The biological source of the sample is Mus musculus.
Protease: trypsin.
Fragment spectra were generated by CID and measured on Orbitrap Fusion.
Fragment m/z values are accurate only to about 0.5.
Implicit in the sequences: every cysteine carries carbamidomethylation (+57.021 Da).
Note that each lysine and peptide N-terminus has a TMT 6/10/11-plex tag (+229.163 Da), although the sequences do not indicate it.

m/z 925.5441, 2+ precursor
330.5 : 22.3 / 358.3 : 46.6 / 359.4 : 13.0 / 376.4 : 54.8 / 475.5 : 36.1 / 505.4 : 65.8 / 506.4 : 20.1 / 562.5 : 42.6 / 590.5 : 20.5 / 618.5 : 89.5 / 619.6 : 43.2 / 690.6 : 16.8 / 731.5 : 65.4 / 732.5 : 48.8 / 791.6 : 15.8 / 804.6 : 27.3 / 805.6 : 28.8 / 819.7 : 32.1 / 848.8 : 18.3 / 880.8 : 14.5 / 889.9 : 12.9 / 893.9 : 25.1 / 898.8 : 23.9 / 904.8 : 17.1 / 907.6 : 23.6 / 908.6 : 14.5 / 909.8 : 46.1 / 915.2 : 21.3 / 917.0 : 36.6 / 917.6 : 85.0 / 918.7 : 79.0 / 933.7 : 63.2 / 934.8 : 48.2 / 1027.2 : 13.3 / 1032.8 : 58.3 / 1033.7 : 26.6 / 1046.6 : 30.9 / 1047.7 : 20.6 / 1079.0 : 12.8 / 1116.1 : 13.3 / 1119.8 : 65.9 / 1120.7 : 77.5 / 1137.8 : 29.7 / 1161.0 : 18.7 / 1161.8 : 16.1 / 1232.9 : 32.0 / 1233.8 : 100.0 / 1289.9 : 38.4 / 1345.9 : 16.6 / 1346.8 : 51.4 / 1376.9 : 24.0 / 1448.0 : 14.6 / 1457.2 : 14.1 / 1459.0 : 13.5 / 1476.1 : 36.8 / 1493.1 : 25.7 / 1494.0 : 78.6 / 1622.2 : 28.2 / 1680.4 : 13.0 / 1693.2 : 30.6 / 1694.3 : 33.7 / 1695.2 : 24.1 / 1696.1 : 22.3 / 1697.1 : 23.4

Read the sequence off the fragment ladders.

A precursor at m/z 925.5441 with charge 2+ means a neutral mass of 1849.074 Da.

y ions, from the C-terminus, starting at water plus a proton (19.018):
y1 376.4: +357.4 = K(+229.16)
y2 475.5: +99.1 = V
y3 562.5: +87.0 = S
y4 690.6: +128.1 = Q
y5 804.6: +114.0 = N
y6 917.6: +113.0 = L/I
y7 1032.8: +115.2 = D
y8 1119.8: +87.0 = S
y9 1232.9: +113.1 = L/I
y10 1345.9: +113.0 = L/I
y11 1493.1: +147.2 = F
From the last y ion up to MH+: 357.0 = Q with the terminal +229.16

b-ion ladder, read starting at the N-terminus, from a single proton (1.007):
b1 358.3: +357.3 = Q with the terminal +229.16
b2 505.4: +147.1 = F
b3 618.5: +113.1 = L/I
b4 731.5: +113.0 = L/I
b6 933.7: +202.2 = a gap that may be A + M, or D + S, or T + T (this step gives no order)

The spectrum matches QFLLSDINQSVK, whose calculated mass is 1849.071 Da. These steps cannot tell L from I.

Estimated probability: 99%
Fragment assignments: 618.5 [b3], 917.6 [y6], 1119.8 [y8], 505.4 [b2], 731.5 [b4], 933.7 [b6], 1032.8 [y7], 376.4 [y1], 934.8 [b6 iso1], 358.3 [b1], 619.6 [b3 iso1], 562.5 [y3], 917.0 [precursor-H2O^2], 475.5 [y2], 1232.9 [y9], 804.6 [y5], 1033.7 [y7 iso1], 1493.1 [y11], 330.5 [a1], 590.5 [a3], 506.4 [b2 iso1], 690.6 [y4], 1345.9 [y10]